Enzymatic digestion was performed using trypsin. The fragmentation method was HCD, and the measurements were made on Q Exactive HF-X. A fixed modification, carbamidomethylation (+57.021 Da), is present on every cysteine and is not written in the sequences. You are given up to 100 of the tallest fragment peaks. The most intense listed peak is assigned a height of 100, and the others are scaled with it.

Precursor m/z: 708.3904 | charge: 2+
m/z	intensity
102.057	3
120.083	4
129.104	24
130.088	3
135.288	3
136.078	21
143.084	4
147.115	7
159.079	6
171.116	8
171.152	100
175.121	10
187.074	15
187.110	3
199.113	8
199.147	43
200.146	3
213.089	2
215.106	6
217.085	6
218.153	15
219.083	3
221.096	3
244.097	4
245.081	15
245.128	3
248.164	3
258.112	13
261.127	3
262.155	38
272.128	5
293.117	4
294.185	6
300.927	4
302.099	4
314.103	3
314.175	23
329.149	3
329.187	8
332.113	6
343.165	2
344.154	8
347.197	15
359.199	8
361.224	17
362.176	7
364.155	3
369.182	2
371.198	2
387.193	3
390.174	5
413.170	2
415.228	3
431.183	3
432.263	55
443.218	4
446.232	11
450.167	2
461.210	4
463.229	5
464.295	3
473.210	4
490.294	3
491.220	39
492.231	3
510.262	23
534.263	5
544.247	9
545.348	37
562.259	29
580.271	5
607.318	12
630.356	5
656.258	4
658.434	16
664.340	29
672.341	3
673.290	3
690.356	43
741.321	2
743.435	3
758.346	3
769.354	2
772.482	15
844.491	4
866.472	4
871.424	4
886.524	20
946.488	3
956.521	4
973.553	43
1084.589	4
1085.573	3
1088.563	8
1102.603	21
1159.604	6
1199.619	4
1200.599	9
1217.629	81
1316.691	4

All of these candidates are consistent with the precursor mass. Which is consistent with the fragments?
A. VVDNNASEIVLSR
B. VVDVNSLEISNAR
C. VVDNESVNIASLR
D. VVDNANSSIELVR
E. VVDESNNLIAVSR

E; VVDESNNLIAVSR. In terms of matched b and y ions, the counts are 7 for A, 6 for B, 7 for C, 6 for D and 17 for E.

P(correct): 99%
Assigned peaks: immonium E 102.057; int AV 171.116; a(2) 171.152; y(1) 175.121; int VS 187.110; b(2) 199.147; int VD 215.106; int ES 217.085; int DE 245.081; y(2)-17 245.128; y(2) 262.155; int DES-18 314.103; b(3) 314.175; int DES 332.113; y(3) 361.224; a(4) 415.228; int VDES 431.183; y(4) 432.263; b(4) 443.218; y(5) 545.348; y(6) 658.434; b(7)-17 741.321; b(7) 758.346; y(7) 772.482; b(8) 871.424; y(8) 886.524; y(9)-17 956.521; y(9) 973.553; y(10)-18 1084.589; y(10)-17 1085.573; y(10) 1102.603; y(11)-18 1199.619; y(11)-17 1200.599; y(11) 1217.629; y(12) 1316.691
Probable co-eluting peptide: DAAADETLAISPDK/2 at m/z 708.86, with y(1) 147.115; b(2) 187.074; b(3) 258.112; b(4) 329.149; y(3) 359.199; y(4) 446.232; y(6) 630.356; y(7) 743.435; y(8) 844.491; y(10) 1088.563; y(11) 1159.604